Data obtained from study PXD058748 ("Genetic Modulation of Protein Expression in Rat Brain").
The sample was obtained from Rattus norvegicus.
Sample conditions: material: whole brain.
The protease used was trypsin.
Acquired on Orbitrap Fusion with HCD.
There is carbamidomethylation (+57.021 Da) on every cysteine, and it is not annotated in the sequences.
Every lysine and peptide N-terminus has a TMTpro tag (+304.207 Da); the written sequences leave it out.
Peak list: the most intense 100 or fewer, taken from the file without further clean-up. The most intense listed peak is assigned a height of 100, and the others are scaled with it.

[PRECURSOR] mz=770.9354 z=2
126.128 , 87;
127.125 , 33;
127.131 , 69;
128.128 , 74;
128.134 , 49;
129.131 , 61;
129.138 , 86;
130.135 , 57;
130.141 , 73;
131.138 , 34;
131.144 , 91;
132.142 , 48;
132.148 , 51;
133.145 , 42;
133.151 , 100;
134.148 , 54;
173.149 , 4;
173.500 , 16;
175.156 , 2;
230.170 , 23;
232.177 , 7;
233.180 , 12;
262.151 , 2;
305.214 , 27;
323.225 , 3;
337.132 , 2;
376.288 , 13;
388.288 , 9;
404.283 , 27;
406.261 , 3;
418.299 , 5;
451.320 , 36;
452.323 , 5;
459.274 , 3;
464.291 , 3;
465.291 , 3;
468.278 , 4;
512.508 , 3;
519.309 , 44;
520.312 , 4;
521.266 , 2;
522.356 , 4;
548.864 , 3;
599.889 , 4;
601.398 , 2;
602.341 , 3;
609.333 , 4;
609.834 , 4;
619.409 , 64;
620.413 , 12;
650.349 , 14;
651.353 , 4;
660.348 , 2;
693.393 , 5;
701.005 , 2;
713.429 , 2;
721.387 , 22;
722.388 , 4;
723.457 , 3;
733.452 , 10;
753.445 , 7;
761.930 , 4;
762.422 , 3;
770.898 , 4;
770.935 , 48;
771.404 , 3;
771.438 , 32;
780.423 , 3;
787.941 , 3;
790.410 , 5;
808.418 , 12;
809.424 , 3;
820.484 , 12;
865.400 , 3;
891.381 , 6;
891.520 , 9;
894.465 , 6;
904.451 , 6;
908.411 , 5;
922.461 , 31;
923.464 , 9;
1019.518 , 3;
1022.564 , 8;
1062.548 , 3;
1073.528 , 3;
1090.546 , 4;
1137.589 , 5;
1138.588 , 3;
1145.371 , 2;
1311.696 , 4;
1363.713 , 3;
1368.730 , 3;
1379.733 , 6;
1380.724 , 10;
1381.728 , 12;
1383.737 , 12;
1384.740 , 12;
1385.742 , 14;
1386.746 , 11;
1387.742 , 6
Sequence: VDMASNPAK - 99%
Chemical formula: C54[13C]14H115N13[15N]4O20S; Calculated mass: 1539.8576 Da; Error: -0.9 ppm; Bonds covered: 8 of 8; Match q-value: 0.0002; Residues the ladder does not order: none
Fragment assignments: 126.128 tag reporter; 127.125 tag reporter; 127.131 tag reporter; 128.128 tag reporter; 128.134 tag reporter; 129.131 tag reporter; 129.138 tag reporter; 130.135 tag reporter; 130.141 tag reporter; 131.138 tag reporter; 131.144 tag reporter; 132.142 tag reporter; 132.148 tag reporter; 133.145 tag reporter; 133.151 tag reporter; 134.148 tag reporter; 305.214 cleaved tag; 376.288 a1+; 404.283 b1+; 451.320 y1+; 452.323 y1+ iso1; 519.309 b2+; 520.312 b2+ iso1; 522.356 y2+; 601.398 y3-H2O+; 619.409 y3+; 620.413 y3+ iso1; 650.349 b3+; 651.353 b3+ iso1; 693.393 a4+; 721.387 b4+; 722.388 b4+ iso1; 733.452 y4+; 761.930 precursor-H2O++; 762.422 precursor-NH3++; 770.935 precursor++; 771.438 precursor++ iso1; 780.423 a5+; 790.410 b5-H2O+; 808.418 b5+; 809.424 b5+ iso1; 820.484 y5+; 891.520 y6+; 894.465 a6+; 904.451 b6-H2O+; 922.461 b6+; 923.464 b6+ iso1; 1019.518 b7+; 1022.564 y7+; 1073.528 b8-NH3+; 1090.546 b8+; 1137.589 y8+; 1138.588 y8+ iso1